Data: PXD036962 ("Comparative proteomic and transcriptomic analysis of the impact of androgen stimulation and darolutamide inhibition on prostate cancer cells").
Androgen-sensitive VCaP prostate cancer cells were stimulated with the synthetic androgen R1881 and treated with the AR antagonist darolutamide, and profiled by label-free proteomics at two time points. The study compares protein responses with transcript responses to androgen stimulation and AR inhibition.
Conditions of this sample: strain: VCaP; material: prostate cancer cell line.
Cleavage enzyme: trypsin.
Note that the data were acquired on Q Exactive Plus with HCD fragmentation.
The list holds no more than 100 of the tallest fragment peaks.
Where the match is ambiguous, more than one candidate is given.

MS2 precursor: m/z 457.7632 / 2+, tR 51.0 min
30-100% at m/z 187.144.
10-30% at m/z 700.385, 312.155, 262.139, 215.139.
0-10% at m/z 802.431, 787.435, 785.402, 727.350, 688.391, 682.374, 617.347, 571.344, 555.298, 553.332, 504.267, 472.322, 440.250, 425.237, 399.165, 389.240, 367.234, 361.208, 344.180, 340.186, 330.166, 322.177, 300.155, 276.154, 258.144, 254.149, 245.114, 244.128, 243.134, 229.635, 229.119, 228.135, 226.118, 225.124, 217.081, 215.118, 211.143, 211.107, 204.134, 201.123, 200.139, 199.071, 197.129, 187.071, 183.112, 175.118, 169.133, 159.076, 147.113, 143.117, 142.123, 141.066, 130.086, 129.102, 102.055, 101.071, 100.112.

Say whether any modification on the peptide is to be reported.
The answer is no.

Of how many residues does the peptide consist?
Number of residues: 8.

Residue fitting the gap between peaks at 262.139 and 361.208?
The gap equals 99.069 and corresponds to valine (V), which has a residue mass of 99.068.

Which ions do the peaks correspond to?
immonium E 102.055
y(1)-18 129.102
y(1)-17 130.086
y(1) 147.113
a(2) 187.144
b(2)-18 197.129
internal-LP 211.143
b(2) 215.139
internal-IE-18 225.124
y(4)^2+ 229.635
internal-IE 243.134
y(2)-18 244.128
y(2)-17 245.114
y(2) 262.139
internal-PVD 312.155
internal-ELP-18 322.177
internal-ELP 340.186
b(3) 344.180
y(3) 361.208
internal-LPVD 425.237
y(4)-18 440.250
y(5)-18 553.332
y(5) 571.344
y(6)-18 682.374
y(6) 700.385

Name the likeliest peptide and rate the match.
{"TIELPVDK": 0.99}
Probable co-eluting peptide: LNALDLEK [z=2] - b(2) 228.135, y(2) 276.154, y(3) 389.240, y(4) 504.267, y(5) 617.347, y(6) 688.391, y(7) 802.431